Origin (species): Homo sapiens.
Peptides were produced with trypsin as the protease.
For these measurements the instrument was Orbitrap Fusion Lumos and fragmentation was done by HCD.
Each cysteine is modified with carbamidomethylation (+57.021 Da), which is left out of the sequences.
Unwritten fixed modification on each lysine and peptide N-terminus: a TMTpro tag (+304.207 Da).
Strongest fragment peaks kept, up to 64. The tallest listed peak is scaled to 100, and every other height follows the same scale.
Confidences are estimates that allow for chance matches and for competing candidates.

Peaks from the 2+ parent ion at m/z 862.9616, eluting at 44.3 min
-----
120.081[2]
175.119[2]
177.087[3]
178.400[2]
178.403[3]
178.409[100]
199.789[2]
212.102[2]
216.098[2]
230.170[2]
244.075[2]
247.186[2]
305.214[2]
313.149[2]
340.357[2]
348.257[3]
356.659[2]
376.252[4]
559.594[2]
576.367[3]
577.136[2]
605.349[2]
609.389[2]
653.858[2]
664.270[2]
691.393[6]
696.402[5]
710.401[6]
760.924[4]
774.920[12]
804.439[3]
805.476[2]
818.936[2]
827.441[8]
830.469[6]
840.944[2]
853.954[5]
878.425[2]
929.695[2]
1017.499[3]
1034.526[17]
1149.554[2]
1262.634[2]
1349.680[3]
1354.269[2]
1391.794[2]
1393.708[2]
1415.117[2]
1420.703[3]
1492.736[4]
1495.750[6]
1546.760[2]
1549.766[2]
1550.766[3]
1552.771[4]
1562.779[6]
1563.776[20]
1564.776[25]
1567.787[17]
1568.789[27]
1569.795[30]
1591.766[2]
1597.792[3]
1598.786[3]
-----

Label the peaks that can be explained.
[(177.087, "y2"), (878.425, "y8"), (1034.526, "y9"), (1149.554, "y10"), (1262.634, "y11"), (1349.680, "y12"), (376.252, "b1"), (576.367, "b3"), (691.393, "b4"), (653.858, "b9(2+)"), (710.401, "b10(2+)"), (774.920, "b11(2+)"), (1017.499, "y9-NH3"), (830.469, "b5-NH3"), (348.257, "a1"), (853.954, "parent-H2O(2+)"), (120.081, "Imm-F"), (305.214, "whole tag")]

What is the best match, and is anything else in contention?
ASLDRPFTNLESA
Conf.: confident, 99%